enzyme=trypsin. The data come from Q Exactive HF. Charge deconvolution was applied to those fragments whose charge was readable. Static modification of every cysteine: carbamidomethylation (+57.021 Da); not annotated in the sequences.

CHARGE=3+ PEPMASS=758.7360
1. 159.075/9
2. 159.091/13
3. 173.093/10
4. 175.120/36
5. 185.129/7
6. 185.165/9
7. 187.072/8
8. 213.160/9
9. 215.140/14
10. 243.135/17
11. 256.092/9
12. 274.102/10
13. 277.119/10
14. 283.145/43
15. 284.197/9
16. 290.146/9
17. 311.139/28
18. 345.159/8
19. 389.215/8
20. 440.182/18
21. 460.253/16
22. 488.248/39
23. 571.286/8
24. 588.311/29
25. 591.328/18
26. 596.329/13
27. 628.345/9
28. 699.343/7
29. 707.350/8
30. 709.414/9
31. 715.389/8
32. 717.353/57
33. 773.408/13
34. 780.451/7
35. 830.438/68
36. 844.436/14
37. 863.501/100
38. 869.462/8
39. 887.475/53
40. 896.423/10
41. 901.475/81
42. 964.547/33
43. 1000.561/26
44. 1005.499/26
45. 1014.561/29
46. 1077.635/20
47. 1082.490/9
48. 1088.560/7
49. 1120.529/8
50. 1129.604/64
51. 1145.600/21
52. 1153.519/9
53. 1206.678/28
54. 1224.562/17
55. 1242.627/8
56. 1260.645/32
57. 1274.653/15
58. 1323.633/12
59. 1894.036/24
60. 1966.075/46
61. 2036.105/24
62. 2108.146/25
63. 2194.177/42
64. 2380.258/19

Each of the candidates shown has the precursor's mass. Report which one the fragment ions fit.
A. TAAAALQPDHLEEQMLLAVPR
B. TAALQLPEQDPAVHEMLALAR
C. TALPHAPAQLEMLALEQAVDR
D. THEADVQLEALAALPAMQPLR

C. Matched b and y ions: 2 for A, 2 for B, 17 for C and 3 for D.

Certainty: very high
Annotation: 175.12 y1 | 290.15 y2 | 389.22 y3 | 460.25 y4 | 588.31 y5 | 717.35 y6 | 830.44 y7 | 901.48 y8 | 1014.56 y9 | 1145.60 y10 | 1274.65 y11 | 173.09 b2 | 591.33 b6 | 887.48 b9 | 1000.56 b10 | 1129.60 b11 | 1260.65 b12 | 571.29 y5-NH3 | 699.34 y6-H2O | 869.46 b9-H2O | 1242.63 b12-H2O | 185.13 AL internal | 215.14 LE-CO internal | 243.14 LE internal